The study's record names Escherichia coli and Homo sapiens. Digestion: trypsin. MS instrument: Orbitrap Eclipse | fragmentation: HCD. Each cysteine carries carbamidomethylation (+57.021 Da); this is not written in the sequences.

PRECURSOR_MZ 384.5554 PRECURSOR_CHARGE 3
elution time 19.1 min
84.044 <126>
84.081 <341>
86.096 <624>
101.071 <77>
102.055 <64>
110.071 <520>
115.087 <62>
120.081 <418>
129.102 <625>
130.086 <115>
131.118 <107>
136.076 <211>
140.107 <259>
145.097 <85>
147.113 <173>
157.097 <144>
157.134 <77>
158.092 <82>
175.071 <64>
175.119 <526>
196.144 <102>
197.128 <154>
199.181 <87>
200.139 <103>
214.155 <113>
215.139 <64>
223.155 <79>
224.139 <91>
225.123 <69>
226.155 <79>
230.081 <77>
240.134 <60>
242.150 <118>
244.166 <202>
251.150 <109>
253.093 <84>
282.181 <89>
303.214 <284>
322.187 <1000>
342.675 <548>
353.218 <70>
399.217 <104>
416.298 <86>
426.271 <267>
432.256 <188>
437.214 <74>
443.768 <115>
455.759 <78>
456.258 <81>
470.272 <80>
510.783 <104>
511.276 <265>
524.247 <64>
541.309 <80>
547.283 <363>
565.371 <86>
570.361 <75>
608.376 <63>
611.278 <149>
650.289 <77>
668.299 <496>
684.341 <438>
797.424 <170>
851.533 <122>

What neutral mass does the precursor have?
1150.644 Da, which is the difference m/z − 1.00728 multiplied by 3.

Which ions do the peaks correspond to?
175.119: y(1), 303.214: y(2), 432.256: y(3), 547.283: y(4), 684.341: y(5), 342.675: y(5)++, 797.424: y(6), 399.217: y(6)++, 455.759: y(7)++, 242.150: b(2), 158.092: y(1)-NH3, 510.783: y(8)-H2O++, 511.276: y(8)-NH3++, 224.139: b(2)-H2O, 225.123: b(2)-NH3, 214.155: a(2), 84.044: imm(E-H2O), 84.081: imm(K-NH3), 86.096: imm(L/I), 101.071: imm(Q), 102.055: imm(E), 110.071: imm(H), 456.258: y(7)++ 13C

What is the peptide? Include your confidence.
IQLIHDEKR
Probability correct: 0.99

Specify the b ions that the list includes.
b2.